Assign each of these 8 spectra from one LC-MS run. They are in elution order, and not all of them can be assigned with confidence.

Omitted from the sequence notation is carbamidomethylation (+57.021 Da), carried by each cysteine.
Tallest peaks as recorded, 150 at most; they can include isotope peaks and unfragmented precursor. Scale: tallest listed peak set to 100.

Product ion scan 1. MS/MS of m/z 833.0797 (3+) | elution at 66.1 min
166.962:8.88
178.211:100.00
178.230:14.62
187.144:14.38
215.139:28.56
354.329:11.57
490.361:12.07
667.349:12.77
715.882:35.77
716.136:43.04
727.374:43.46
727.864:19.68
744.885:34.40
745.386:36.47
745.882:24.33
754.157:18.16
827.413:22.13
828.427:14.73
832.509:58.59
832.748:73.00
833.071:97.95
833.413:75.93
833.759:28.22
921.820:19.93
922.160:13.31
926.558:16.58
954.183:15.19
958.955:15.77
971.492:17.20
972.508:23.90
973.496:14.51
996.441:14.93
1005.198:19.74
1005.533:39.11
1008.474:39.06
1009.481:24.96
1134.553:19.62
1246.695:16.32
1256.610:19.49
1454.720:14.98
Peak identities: 971.492 -> y8, 1134.553 -> y9, 744.885 -> y12++, 958.955 -> y16++, 667.349 -> b5, 1008.474 -> b8, 832.748 -> parent+++, 745.386 -> y12++ isotope, 745.882 -> y12++ 2nd isotope, 1009.481 -> b8 isotope
Sequence: SLK(+114.04)HSPEDPEKYSCFALFVK as its M+1 isotope
Est. probability: 90%

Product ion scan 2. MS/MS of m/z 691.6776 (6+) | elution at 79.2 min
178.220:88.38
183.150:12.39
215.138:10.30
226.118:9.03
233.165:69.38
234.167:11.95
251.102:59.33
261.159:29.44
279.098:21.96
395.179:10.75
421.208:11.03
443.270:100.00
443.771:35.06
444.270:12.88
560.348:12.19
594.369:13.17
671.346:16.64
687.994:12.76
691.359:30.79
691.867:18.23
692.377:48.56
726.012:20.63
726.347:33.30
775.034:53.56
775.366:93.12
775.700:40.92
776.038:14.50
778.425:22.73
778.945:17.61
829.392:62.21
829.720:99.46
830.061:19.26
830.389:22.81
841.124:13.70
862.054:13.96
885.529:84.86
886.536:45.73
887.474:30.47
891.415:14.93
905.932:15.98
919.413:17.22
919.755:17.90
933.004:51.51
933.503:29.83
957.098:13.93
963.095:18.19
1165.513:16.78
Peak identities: 594.369 -> y5, 885.529 -> y8, 443.270 -> y8++, 261.159 -> b2, 1165.513 -> b19-NH3++, 233.165 -> a2, 421.208 -> internal EPPP, 671.346 -> internal WK(+114.04)EL, 234.167 -> a2 isotope, 443.771 -> y8++ isotope, 444.270 -> y8++ 2nd isotope, 886.536 -> y8 isotope
Sequence: FIMGDSSVQDQWK(+114.04)ELSHEDLEPPPEHIPPPPRPPK as its M+1 isotope
Est. probability: 60%
Close rivals: something else (confidence 40%)

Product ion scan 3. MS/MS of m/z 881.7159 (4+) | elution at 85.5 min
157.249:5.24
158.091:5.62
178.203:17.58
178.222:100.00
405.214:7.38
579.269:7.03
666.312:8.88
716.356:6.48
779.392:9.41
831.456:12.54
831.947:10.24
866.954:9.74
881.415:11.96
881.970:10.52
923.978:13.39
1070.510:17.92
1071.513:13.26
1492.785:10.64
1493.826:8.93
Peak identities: 405.214 -> y3, 579.269 -> y5, 666.312 -> y6, 779.392 -> y7, 1070.510 -> y9, 1492.785 -> y13, 831.456 -> b14++, 866.954 -> b15++, 923.978 -> b16++, 158.091 -> a2, 1071.513 -> y9 isotope
Sequence: NAPQFK(+114.04)ANHAELILANPSPVLIYQISSSETR as its M+1 isotope
Est. probability: 90%

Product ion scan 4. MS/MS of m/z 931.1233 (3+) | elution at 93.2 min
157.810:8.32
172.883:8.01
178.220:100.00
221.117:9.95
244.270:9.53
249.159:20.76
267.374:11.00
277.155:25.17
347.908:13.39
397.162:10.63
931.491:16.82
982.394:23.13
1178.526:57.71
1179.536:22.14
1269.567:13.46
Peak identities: 982.394 -> y8, 1178.526 -> y10, 277.155 -> b2, 397.162 -> y6-NH3++, 249.159 -> a2, 1179.536 -> y10 isotope
Sequence: YLIYDIIK(+114.04)FNSQPVGDCDFNVR as its M+1 isotope
Est. probability: 60%
Close rivals: something else (confidence 40%)

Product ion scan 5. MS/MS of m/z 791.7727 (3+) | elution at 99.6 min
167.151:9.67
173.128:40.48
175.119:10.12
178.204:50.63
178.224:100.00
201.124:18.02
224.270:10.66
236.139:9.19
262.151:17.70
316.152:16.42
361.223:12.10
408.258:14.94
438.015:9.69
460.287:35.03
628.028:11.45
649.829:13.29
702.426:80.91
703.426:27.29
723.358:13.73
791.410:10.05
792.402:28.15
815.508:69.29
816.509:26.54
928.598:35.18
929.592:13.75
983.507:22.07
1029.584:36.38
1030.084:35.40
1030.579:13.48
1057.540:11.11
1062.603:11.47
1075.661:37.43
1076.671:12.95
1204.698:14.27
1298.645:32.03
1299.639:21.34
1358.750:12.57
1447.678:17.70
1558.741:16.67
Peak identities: 175.119 -> y1, 262.151 -> y2, 361.223 -> y3, 460.287 -> y4, 702.426 -> y5, 815.508 -> y6, 408.258 -> y6++, 928.598 -> y7, 1075.661 -> y8, 1204.698 -> y9, 1029.584 -> y17++, 201.124 -> b2, 316.152 -> b3, 1298.645 -> b12, 649.829 -> b12++, 723.358 -> b13++, 173.128 -> a2, 703.426 -> y5 isotope, 816.509 -> y6 isotope, 1030.084 -> y17++ isotope, 1030.579 -> y17++ 2nd isotope, 1076.671 -> y8 isotope, 1299.639 -> b12 isotope
Sequence: SIDPGLKEDTLQ(+0.98)FLIK(+114.04)VVSR
Est. probability: 90%

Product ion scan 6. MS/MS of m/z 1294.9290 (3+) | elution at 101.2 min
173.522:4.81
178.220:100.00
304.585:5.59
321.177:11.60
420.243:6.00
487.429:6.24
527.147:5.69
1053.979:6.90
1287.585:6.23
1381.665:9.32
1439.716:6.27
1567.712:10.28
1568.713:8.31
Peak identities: 321.177 -> y3, 420.243 -> y4, 1381.665 -> y12, 1567.712 -> y14, 1568.713 -> y14 isotope
Sequence: FGVYDIDNK(+114.04)TIELSDDDFLGECECTLGQIVSSK as its M+1 isotope
Est. probability: 55%
Close rivals: something else (confidence 45%)

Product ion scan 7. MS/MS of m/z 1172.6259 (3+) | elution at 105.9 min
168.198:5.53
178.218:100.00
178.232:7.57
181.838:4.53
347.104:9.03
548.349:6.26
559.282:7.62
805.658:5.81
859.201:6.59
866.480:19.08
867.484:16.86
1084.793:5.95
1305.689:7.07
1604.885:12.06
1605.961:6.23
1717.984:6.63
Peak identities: 559.282 -> y4, 866.480 -> y7, 1604.885 -> y14, 347.104 -> b3, 867.484 -> y7 isotope
Sequence: CDAVLCTLPLGVLK(+114.04)QQPPAVQFVPPLPEWK as its M+1 isotope
Est. probability: 60%
Close rivals: something else (confidence 40%)

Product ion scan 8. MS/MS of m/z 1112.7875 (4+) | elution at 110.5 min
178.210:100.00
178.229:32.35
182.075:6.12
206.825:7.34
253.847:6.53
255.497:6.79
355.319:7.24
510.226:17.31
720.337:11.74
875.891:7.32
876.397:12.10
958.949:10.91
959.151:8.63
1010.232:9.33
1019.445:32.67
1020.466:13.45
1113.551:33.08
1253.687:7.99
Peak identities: 1019.445 -> y11, 510.226 -> y11++, 958.949 -> y18++, 720.337 -> b6
Sequence: LGLCEFPDNDQFSNLEALLIQIGPK(+114.04)ECVLPGGETAGDMGK as its M+1 isotope
Est. probability: 60%
Close rivals: something else (confidence 40%)

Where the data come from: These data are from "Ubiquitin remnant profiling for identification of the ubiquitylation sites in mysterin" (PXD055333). The biological material was derived from Homo sapiens. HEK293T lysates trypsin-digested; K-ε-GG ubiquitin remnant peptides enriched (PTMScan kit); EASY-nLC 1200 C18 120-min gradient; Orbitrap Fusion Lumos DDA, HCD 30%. Sample conditions: strain: HEK293T; material: cells; genotype: mysterin RING finger mutant (H4014N) overexpression; extract: K-ε-GG ubiquitin remnant peptide enrichment. Proteins were subjected to digestion with trypsin. Instrument: Orbitrap Fusion Lumos; fragmentation: HCD.